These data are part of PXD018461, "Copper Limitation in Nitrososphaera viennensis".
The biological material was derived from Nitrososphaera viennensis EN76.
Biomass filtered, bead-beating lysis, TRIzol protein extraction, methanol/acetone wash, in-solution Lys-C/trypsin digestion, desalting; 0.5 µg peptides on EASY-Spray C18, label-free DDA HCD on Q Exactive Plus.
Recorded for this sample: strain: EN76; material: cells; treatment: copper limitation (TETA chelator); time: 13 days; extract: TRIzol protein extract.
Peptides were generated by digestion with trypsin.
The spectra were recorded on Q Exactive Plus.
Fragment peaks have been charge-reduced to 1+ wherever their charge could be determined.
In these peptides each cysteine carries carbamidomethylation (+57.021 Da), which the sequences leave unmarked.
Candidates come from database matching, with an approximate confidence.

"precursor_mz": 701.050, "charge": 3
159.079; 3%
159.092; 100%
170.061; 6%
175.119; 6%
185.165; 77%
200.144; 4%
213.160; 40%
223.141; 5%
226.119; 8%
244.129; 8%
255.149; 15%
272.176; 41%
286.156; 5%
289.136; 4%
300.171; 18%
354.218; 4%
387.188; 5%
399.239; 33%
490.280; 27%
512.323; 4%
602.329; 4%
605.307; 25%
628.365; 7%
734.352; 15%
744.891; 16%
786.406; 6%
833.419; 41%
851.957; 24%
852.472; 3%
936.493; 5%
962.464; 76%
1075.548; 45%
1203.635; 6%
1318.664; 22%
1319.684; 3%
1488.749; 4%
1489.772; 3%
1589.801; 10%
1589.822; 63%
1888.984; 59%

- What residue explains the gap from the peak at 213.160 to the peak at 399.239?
  The interval measures 186.079 and matches tryptophan (W), residue mass 186.079.

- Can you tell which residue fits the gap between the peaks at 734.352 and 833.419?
  Peak-to-peak difference 99.067; matches valine (V), residue mass 99.068.

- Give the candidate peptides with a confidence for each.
  IVWLTGIDKIEVEDAIMR
Estimated confidence: 99%
Also possible: n/a

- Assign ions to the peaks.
  175.119: y1; 490.280: y4; 605.307: y5; 734.352: y6; 833.419: y7; 962.464: y8; 1075.548: y9; 1203.635: y10; 602.329: y10 2+; 1318.664: y11; 744.891: y13 2+; 1589.822: y14; 851.957: y15 2+; 1888.984: y16; 213.160: b2; 399.239: b3; 512.323: b4; 289.136: y2-NH3; 786.406: y14-H2O 2+; 185.165: a2; 244.129: int DK; 272.176: int WL-CO; 286.156: int VW; 300.171: int WL; 387.188: int TGID; 159.092: Imm-W

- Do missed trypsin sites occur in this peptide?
  1, on the C-terminal side of K9.

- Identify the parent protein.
  TPR repeat protein (NVIE_008090, A0A060HN84), residues 209 to 226.

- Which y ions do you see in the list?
  y1, y4, y5, y6, y7, y8, y9, y10, y11, y13, y14, y15 and y16.

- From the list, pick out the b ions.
  b2, b3 and b4.